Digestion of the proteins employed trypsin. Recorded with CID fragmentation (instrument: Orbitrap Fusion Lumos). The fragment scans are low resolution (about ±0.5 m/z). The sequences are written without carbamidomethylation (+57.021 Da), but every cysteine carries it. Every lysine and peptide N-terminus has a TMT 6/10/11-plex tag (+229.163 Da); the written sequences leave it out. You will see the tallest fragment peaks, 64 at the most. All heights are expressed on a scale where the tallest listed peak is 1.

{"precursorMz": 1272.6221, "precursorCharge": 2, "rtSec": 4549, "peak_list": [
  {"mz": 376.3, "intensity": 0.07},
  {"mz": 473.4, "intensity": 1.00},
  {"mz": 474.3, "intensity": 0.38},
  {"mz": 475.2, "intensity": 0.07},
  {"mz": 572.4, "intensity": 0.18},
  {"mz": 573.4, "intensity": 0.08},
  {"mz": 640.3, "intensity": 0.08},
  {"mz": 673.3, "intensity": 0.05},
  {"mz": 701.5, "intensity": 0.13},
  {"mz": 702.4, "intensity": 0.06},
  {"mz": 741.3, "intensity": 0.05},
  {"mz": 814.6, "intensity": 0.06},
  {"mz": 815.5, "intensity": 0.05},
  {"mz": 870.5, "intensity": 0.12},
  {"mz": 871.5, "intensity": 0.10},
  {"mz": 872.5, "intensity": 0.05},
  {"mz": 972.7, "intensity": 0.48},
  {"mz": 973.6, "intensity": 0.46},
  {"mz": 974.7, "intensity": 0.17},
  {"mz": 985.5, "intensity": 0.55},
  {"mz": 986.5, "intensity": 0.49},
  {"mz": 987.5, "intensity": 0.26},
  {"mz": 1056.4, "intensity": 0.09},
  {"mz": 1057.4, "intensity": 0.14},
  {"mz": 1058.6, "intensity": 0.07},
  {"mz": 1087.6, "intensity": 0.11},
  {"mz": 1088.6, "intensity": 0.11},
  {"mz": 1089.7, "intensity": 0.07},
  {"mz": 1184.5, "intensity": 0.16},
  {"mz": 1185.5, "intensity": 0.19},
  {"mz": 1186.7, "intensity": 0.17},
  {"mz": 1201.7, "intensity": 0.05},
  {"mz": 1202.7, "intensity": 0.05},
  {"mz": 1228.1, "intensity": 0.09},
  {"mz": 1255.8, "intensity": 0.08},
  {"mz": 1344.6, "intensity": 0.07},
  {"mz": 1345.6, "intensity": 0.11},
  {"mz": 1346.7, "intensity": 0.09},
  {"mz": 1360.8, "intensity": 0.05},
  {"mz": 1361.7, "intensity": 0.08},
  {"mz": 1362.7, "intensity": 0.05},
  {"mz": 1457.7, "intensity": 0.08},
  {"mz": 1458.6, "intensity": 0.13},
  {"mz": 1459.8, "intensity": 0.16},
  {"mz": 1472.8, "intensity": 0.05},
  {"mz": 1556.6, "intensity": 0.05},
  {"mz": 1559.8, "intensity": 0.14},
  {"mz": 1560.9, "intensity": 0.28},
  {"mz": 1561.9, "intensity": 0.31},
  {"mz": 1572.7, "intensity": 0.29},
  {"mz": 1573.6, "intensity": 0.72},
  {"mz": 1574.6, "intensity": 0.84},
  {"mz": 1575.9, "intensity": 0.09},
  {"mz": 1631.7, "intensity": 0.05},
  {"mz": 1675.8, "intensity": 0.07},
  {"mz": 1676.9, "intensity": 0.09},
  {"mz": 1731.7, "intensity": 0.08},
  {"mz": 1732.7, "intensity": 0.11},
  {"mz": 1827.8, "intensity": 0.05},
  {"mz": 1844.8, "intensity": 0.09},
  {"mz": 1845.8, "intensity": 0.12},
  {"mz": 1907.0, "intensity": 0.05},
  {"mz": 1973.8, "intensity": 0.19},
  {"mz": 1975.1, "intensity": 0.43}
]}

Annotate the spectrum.
y1 +K = 376.3, y2 +P = 473.4, y3 +V = 572.4, y4 +E = 701.5, y5 +I = 814.6, y7 +GT = 972.7, y8 +D = 1087.6, y10 +CI = 1360.8, y12 +AQ = 1559.8, b3 +CSY = 640.3, b4 +T = 741.3, b5 +E = 870.5, b6 +D = 985.5, b7 +A = 1056.4, b8 +Q = 1184.5, b9 +C = 1344.6, b10 +I = 1457.7, b11 +D = 1572.7, y2 M+1 = 474.3, y3 M+1 = 573.4, y4 M+1 = 702.4

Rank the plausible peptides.
* CSYTEDAQCIDGTIEVPK (confidence 99%)